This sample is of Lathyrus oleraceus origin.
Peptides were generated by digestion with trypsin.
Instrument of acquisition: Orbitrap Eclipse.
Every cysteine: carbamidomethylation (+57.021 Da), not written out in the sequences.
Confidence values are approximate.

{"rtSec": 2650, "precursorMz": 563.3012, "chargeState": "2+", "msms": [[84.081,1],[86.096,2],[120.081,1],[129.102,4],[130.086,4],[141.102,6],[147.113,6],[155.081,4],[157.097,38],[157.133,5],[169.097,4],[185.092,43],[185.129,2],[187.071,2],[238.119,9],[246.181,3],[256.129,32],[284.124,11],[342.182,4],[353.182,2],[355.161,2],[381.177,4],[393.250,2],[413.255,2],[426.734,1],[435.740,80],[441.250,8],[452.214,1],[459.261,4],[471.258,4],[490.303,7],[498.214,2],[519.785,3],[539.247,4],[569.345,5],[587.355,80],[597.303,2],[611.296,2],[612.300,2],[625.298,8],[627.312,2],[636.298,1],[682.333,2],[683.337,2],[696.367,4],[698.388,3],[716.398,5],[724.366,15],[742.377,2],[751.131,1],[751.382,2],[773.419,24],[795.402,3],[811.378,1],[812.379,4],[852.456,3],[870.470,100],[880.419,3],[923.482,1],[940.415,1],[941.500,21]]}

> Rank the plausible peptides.
1. SPAPGEPPFVK (prob. 0.99)

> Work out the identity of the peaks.
870.470 is y8; 587.355 is y5; 435.740 is y8 2+; 185.092 is b2; 157.097 is a2; 256.129 is b3; 773.419 is y7; 284.124 is int PGE; 238.119 is b3-H2O; 441.250 is int PPFV; 625.298 is int PGEPPF; 490.303 is y4; 147.113 is y1; 141.102 is int PA-CO; 716.398 is y6; 471.258 is y9 2+; 169.097 is int PA; 155.081 is int PG; 381.177 is int PGEP; 130.086 is y1-NH3; 342.182 is int PPF; 539.247 is b6; 129.102 is y1-H2O; 246.181 is y2; 880.419 is b9; 852.456 is y8-H2O; 519.785 is y10 2+; 698.388 is y6-H2O; 355.161 is int APGE; 393.250 is y3; 187.071 is int GE; 353.182 is b4; 636.298 is b7; 84.081 is imm(K-NH3); 426.734 is y8-H2O 2+; 452.214 is int PAPGE; 120.081 is imm(F)
Apparently also in the isolation window: ALEEAICYR, charge 2, m/z 562.77; its peaks: 185.129 is b2; 498.214 is y3; 611.296 is y4; 682.333 is y5; 811.378 is y6; 940.415 is y7